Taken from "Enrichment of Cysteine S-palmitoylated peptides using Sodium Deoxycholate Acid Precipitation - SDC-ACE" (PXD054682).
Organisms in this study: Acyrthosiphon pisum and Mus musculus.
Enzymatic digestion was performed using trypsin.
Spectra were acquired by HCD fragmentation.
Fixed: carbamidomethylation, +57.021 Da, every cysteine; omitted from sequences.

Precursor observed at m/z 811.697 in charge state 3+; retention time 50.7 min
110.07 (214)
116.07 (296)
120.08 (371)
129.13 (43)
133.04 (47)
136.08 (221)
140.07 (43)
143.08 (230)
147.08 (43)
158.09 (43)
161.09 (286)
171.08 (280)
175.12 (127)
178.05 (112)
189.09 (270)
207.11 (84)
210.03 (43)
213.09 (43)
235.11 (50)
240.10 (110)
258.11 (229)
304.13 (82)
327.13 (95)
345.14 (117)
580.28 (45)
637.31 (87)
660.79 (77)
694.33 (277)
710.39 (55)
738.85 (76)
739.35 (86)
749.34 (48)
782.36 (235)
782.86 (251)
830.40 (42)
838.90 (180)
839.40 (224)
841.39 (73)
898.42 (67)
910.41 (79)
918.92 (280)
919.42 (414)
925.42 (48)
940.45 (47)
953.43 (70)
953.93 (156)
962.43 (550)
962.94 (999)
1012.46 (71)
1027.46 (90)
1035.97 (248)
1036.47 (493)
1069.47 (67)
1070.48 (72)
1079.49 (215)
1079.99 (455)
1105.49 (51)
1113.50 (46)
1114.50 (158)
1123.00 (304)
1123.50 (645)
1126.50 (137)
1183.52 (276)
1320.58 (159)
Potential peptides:
#1 STSSFSCLSRHGGGGGGFGGGGFGSR (0.99)
PTMs: only the fixed ones; Elemental formula: C100H149N35O35S; Calculated monoisotopic mass: 2432.0676 Da; Cleavages seen: 19 of 25; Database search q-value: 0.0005; Precursor neutral mass: 2432.069 Da; Order not fixed by the main ion series: S1-T2, G21-S25
Fragment ions:
| m/z | ion |
|---|---|
| 110.07 | imm. H |
| 120.08 | imm. F |
| 133.04 | imm. C(cam) |
| 158.09 | y1-17 |
| 161.09 | a2 |
| 171.08 | b2-18 |
| 175.12 | y1 |
| 189.09 | b2 |
| 207.11 | int SF-28 |
| 235.11 | int SF |
| 258.11 | b3-18 |
| 345.14 | b4-18 |
| 580.28 | y6 |
| 637.31 | y7 |
| 660.79 | y16(2+) |
| 694.33 | y8 |
| 738.85 | y17(2+) |
| 739.35 | y17(2+) M+1 |
| 782.36 | y18(2+) |
| 782.86 | y18(2+) M+1 |
| 830.40 | y19-17(2+) |
| 838.90 | y19(2+) |
| 839.40 | y19(2+) M+1 |
| 841.39 | y9 |
| 898.42 | y10 |
| 910.41 | y20-17(2+) |
| 918.92 | y20(2+) |
| 919.42 | y20(2+) M+1 |
| 953.43 | y21-18(2+) |
| 953.93 | y21-17(2+) |
| 962.43 | y21(2+) |
| 962.94 | y21(2+) M+1 |
| 1012.46 | y12 |
| 1027.46 | y22-17(2+) |
| 1035.97 | y22(2+) |
| 1036.47 | y22(2+) M+1 |
| 1069.47 | y13 |
| 1070.48 | y23-18(2+) |
| 1079.49 | y23(2+) |
| 1079.99 | y23(2+) M+1 |
| 1113.50 | b10 |
| 1114.50 | y24-17(2+) |
| 1123.00 | y24(2+) |
| 1123.50 | y24(2+) M+1 |
| 1126.50 | y14 |
| 1183.52 | y15 |
| 1320.58 | y16 |